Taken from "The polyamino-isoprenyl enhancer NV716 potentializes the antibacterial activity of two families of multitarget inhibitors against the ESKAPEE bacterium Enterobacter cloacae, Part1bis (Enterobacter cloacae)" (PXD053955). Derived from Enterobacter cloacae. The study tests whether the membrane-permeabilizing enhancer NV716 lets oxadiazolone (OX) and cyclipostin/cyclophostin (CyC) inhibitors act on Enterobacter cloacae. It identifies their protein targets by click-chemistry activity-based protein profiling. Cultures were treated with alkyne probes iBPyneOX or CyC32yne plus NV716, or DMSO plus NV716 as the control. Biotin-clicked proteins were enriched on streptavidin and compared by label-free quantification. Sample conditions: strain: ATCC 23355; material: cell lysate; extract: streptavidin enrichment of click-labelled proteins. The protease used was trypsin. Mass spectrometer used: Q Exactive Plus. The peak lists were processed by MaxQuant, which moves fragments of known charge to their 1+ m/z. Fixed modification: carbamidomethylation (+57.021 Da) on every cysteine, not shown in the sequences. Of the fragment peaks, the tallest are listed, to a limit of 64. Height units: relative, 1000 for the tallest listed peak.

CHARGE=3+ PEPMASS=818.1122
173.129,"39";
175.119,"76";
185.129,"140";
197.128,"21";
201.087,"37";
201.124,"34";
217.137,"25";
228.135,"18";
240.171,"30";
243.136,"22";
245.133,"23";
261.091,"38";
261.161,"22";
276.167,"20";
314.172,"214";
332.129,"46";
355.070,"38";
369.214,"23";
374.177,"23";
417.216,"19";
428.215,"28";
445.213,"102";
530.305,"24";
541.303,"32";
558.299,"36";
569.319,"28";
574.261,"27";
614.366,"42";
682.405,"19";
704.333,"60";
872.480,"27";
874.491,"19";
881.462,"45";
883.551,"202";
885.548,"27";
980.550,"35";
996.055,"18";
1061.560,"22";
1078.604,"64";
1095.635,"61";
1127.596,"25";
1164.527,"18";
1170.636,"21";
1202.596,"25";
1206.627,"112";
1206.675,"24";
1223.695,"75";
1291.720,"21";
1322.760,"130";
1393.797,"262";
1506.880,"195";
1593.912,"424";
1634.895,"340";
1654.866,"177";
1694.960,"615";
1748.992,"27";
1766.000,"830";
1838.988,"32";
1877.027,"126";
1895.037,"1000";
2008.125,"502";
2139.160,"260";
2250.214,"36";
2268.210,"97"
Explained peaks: 1895.037 y18 | 1766.000 y17 | 1694.960 y16 | 2008.125 y19 | 1593.912 y15 | 1393.797 y13 | 2139.160 y20 | 314.172 b3 | 883.551 y8 | 1506.880 y14 | 185.129 b2 | 1322.760 y12 | 1877.027 y18-H2O | 445.213 b4 | 2268.210 y21 | 175.119 y1 | 1223.695 y11 | 1078.604 y10-NH3 | 1095.635 y10 | 332.129 int. AEM | 614.366 y6 | 173.129 int. SL-CO | 261.091 int. EM | 201.087 int. AE | 2250.214 y21-H2O | 558.299 b5 | 201.124 int. SL | 1838.988 b17 | 217.137 int. ML-CO | 530.305 a5 | 245.133 int. ML | 374.177 int. EML | 369.214 int. PALS | 243.136 int. LE | 874.491 y17-H2O++ | 417.216 a4 | 228.135 int. VQ | 996.055 y19-NH3++
Rank 1: LAEMLEATSLAVQPDLRPALSAR
Confidence: 99%
Alternatives: n/a
Chemical formula: C106H182N30O34S
Mass error: -0.3 ppm
Backbone bonds with an ion: 15 of 22
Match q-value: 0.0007
Protein: 2-succinyl-6-hydroxy-2,4-cyclohexadiene-1-carboxylate synthase (menH, A0A7H8UF07)
Residues: 176-198
Species: Enterobacter cloacae
Residues the ladder does not order: L1-A2, P14-D15, L16-R17, P18-A22